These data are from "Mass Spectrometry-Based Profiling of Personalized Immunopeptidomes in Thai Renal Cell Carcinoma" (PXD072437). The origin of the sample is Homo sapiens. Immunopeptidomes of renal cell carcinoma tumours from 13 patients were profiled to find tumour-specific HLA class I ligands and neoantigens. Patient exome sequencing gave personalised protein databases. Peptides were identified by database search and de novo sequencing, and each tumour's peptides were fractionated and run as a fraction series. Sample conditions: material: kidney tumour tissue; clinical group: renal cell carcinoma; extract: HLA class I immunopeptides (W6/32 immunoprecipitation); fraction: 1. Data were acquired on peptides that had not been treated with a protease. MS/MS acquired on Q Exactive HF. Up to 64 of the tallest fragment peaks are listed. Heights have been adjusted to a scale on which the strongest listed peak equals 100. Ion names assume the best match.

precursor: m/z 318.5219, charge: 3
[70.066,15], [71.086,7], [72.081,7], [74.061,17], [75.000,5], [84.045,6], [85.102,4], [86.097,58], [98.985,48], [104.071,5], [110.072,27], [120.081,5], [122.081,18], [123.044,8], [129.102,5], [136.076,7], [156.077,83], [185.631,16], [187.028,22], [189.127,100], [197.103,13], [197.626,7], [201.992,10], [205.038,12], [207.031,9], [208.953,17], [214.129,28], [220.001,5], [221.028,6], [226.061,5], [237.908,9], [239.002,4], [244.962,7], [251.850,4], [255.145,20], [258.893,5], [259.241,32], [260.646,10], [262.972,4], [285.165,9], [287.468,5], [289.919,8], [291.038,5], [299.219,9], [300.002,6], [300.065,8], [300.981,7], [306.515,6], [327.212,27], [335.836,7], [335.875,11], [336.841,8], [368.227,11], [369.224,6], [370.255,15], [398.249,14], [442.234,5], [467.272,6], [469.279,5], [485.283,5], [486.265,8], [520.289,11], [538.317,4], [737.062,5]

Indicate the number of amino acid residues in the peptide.
A total of 9 residues.

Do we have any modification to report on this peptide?
No modification to report.

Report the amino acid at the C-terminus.
That is histidine (H).

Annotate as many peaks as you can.
y1 +H = 156.077 | y2 +V = 255.145 | y3 +L = 368.227 | y4 +T = 469.279 | b2 +GR = 214.129 | b3 +L = 327.212 | b4 +A = 398.249 | b5 +S = 485.283 | b2-NH3 = 197.103 | b5-H2O = 467.272 | a3 = 299.219 | a4 = 370.255 | imm V = 72.081 | imm T = 74.061 | imm L/I = 86.097 | imm H = 110.072

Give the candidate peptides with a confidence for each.
GRLASTLVH
ID confidence: high

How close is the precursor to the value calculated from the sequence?
Expected m/z 318.5224; deviation -1.6 ppm.